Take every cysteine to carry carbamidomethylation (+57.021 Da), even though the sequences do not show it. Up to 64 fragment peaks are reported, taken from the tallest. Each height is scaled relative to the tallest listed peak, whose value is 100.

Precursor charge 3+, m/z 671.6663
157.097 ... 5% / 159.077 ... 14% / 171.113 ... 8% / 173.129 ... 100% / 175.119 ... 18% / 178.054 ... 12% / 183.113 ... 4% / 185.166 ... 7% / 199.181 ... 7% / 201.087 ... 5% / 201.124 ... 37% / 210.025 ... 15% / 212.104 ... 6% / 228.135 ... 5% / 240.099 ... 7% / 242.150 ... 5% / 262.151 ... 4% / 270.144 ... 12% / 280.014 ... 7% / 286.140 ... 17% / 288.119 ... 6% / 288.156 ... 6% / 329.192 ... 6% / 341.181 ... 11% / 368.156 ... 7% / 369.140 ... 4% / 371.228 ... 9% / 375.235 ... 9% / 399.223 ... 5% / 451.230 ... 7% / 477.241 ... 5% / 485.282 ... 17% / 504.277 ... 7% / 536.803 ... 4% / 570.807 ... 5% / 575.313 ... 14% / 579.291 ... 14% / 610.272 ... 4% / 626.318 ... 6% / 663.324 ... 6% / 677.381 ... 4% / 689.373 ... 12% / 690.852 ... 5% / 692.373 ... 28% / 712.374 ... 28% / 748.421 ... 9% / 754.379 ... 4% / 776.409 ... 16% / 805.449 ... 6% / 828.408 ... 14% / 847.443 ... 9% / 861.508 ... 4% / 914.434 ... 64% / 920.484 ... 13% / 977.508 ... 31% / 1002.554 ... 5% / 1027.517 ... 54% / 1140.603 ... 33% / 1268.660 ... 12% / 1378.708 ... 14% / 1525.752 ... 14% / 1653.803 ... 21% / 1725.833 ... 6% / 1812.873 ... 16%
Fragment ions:
175.119 y1 +R
262.151 y2 +S
375.235 y3 +L
504.277 y4 +E
575.313 y5 +A
712.374 y6 +H
914.434 y8 +SD
1027.517 y9 +L
1140.603 y10 +L
570.807 y10++
1268.660 y11 +Q
1525.752 y13 +EQ
1725.833 y15 +AE
1812.873 y16 +S
201.124 b2 +SL
288.156 b3 +S
626.318 y11-NH3++
1378.708 y12-H2O
754.379 y13-H2O++
183.113 b2-H2O
270.144 b3-H2O
341.181 b4-H2O
173.129 a2
159.077 internal-SA
201.087 internal-AE
242.150 internal-QL
288.119 internal-SAE
451.230 internal-HAEL
Candidate peptides:
  SLSAEEQQLLSDHAELSR - 99%
Calculated mass: 2011.9811 Da
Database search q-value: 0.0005

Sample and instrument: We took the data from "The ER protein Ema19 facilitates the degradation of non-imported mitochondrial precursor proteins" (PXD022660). Organisms in this study: Chlamydomonas reinhardtii and Saccharomyces cerevisiae. The protease here was trypsin. The mass spectrometer was Q Exactive HF. The software merged each recognised isotope cluster into one peak at charge 1.